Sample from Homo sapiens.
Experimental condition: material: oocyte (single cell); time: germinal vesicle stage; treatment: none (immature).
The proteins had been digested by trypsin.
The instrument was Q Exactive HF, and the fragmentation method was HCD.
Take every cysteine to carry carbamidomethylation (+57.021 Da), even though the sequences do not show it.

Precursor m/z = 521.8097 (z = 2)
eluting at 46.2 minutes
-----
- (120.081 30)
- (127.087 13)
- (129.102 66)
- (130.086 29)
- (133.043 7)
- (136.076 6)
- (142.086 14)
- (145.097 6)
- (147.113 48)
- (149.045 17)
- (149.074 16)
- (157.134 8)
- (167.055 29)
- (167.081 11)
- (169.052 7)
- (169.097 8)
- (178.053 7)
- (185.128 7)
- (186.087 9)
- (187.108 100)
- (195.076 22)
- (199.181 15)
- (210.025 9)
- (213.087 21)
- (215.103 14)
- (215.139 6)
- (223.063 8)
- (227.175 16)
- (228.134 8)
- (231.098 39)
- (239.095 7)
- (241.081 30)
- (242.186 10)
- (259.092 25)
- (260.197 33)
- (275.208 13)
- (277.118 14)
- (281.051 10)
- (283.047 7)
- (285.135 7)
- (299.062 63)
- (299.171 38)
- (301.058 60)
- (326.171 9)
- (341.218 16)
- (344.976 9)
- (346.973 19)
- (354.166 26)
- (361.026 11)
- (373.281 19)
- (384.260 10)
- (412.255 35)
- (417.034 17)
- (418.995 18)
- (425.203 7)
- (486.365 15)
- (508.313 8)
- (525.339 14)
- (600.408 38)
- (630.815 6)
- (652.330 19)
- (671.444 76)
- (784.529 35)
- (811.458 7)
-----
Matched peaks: 129.10 [y1-H2O]; 130.09 [y1-NH3]; 147.11 [y1]; 231.10 [a2]; 241.08 [b2-H2O]; 242.19 [y2-H2O]; 259.09 [b2]; 260.20 [y2]; 299.17 [int(LAN)]; 341.22 [int(NLL)]; 354.17 [b3-H2O]; 373.28 [y3]; 412.26 [int(LANL)]; 425.20 [b4-H2O]; 486.37 [y4]; 600.41 [y5]; 652.33 [b6-H2O]; 671.44 [y6]; 784.53 [y7]
Top candidate: EELANLLIK (99%)
PTMs: none
Chemical formula: C47H83N11O15
Monoisotopic mass: 1041.6070 Da
Precursor mass error: -2.1 ppm
Explained intensity: 46%
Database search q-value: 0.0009
Observed mass: 1041.605 Da
Residues whose order the peaks leave open: none